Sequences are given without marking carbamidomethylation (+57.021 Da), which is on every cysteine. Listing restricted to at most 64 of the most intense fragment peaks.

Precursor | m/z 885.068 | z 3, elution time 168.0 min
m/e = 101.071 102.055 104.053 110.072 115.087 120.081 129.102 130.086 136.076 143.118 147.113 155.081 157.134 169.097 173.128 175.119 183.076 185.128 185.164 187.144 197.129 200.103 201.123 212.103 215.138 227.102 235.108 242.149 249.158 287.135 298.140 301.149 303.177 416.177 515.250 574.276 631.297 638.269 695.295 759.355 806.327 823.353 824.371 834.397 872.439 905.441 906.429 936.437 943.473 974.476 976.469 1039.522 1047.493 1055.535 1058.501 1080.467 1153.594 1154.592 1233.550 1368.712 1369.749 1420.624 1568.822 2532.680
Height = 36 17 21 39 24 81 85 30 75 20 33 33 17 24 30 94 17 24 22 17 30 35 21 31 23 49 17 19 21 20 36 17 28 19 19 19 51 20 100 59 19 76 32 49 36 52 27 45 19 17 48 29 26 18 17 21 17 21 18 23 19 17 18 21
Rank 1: KGDDFASLAAANSDGPEALQGGMM(ox)GAR
Posterior probability: 55%
Not ruled out: KGDDFASLAAANSDGPEALQGGM(ox)MGAR [45%]
Taxon: Bordetella bronchiseptica; Neutral mass: 2652.182 Da
What each peak is, taking the likeliest candidate: 175.119 (y1) | 303.177 (y3) | 638.269 (y6) | 695.295 (y7) | 823.353 (y8) | 936.437 (y9) | 1233.550 (y12) | 301.149 (b3) | 416.177 (b4) | 834.397 (b8) | 905.441 (b9) | 976.469 (b10) | 1047.493 (b11) | 1420.624 (b15) | 759.355 (b16²⁺) | 574.276 (y6-CH4SO) | 631.297 (y7-CH4SO) | 806.327 (y8-NH3) | 872.439 (y9-CH4SO) | 943.473 (y10-CH4SO) | 169.097 (b2-NH3) | 515.250 (b11-H2O²⁺) | 155.081 (internal GP) | 157.134 (internal LA-CO) | 173.128 (internal SL-CO) | 185.128 (internal LA) | 201.123 (internal SL) | 227.102 (internal PE) | 242.149 (internal LQ) | 298.140 (internal PEA) | 101.071 (imm(Q)) | 102.055 (imm(E)) | 104.053 (imm(M)) | 120.081 (imm(F))

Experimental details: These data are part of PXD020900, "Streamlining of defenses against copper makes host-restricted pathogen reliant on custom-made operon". Organism: Bordetella bronchiseptica. The sample: material: cells; medium: Stainer-Scholte medium. Enzyme used for proteolysis: trypsin. Spectra from Q Exactive.